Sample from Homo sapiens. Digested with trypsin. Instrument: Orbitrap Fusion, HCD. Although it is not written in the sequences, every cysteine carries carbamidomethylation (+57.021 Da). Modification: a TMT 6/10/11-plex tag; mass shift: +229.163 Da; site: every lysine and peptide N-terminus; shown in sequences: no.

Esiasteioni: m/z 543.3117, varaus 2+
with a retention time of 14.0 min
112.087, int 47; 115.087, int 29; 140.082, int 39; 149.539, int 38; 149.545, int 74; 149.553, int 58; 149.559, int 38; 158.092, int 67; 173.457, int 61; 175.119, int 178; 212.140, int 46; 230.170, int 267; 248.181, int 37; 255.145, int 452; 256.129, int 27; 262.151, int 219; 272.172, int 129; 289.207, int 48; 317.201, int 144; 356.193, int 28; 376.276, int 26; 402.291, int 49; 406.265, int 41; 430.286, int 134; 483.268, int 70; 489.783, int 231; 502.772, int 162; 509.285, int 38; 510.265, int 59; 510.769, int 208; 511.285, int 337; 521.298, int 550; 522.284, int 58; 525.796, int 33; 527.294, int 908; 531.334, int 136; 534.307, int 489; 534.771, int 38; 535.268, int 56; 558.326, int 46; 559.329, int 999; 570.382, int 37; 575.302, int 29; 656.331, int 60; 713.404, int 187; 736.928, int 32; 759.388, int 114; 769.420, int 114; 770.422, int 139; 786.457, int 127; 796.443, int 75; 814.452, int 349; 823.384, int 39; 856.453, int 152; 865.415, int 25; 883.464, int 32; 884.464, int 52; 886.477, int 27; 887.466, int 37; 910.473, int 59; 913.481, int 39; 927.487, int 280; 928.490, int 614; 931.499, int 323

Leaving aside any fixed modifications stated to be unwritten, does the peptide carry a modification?
No, none.

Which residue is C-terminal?
R = arginine.

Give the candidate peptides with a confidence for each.
SLEPGTPR
Certainty: secure, 99%
Alternative assignments: n/a

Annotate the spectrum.
112.087 → imm(R-NH3)
158.092 → y1-NH3
175.119 → y1
230.170 → whole tag
255.145 → y2-NH3
256.129 → PGT internal
272.172 → y2
289.207 → a1
317.201 → b1
356.193 → y3-NH3
402.291 → a2
430.286 → b2
509.285 → y5-H2O
510.265 → y5-NH3
527.294 → y5
531.334 → a3
534.307 → p-H2O++
559.329 → b3
656.331 → y6
713.404 → b5
769.420 → y7
786.457 → a6
796.443 → b6-H2O
814.452 → b6

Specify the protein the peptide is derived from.
Galactokinase (GALK1, P51570), residues 98 to 105.

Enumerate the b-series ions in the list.
b1, b2, b3, b5 and b6.

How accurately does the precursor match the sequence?
Expected m/z 543.3113; deviation +0.8 ppm.